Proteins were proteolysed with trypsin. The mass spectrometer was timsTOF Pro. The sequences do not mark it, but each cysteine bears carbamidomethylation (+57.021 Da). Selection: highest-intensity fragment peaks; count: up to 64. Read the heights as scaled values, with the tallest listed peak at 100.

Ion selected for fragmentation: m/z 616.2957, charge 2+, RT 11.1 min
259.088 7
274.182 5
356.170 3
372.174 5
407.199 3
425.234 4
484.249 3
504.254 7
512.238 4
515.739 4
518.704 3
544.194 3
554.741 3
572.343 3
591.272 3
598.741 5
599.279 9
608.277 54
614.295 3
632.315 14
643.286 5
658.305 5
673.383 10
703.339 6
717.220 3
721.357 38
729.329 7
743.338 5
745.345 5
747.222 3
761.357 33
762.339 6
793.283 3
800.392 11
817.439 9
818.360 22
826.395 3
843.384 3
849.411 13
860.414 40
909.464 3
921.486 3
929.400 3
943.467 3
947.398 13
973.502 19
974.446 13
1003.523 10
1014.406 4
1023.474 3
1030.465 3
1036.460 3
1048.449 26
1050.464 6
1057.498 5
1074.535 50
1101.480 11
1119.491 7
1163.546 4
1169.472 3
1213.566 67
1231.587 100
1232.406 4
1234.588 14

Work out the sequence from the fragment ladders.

Precursor (2+) at m/z 616.2957: neutral mass 1230.577 Da.

Start at 19.018 (water plus a proton) and follow the y series from the C-terminus:
y? 504.254: +485.236 = a gap that this step does not resolve
y? 632.315: +128.061 = Q
y? 761.357: +129.042 = E
y? 860.414: +99.057 = V
y? 973.502: +113.088 = L/I
Beyond the last y ion, up to the whole peptide (MH+): 258.08 = a mass that would fit E + E

b ladder, starting at 1.007 for a proton, read from the N-terminus:
b2 259.088: +258.081 = a mass that would fit E + E
b3 372.174: +113.086 = L/I

Putting the steps together: (258.081 Da)LVEQ(485.236 Da). This is not a full sequence. L is written for L/I.

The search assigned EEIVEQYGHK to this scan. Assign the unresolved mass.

EE weighs 258.085, for the gap of 258.081.
YGHK weighs 485.239, for the gap of 485.236.
The peptide's calculated mass is 1230.588 Da.

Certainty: near certain
Assignments: 504.254 is y4; 632.315 is y5 +Q; 761.357 is y6 +E; 860.414 is y7 +V; 973.502 is y8 +I; 259.088 is b2 +EE; 372.174 is b3 +I; 743.338 is y6-H2O; 843.384 is y7-NH3; 1231.587 is precursor
Likely co-fragmented peptide: LATEDENADVR, 2+, precursor 616.79. Ions: 818.360 is y7; 947.398 is y8; 1048.449 is y9; 1119.491 is y10